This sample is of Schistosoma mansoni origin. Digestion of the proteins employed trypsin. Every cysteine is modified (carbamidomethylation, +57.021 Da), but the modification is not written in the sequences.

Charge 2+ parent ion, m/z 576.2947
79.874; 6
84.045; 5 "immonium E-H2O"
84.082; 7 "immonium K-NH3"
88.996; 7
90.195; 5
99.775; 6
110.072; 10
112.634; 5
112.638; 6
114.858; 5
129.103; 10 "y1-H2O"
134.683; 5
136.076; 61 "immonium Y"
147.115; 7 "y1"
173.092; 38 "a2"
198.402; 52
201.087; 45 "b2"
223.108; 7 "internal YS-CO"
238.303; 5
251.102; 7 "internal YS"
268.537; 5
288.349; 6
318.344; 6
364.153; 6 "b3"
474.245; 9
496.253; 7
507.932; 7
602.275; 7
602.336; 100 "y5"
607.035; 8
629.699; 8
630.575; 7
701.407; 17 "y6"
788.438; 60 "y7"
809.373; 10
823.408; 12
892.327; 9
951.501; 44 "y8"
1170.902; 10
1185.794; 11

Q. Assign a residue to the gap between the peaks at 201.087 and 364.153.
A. Here the gap is 163.066, a match for tyrosine (Y) with its residue mass of 163.063.

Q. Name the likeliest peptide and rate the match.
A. AEYSVGNQRK (confidence 0.99)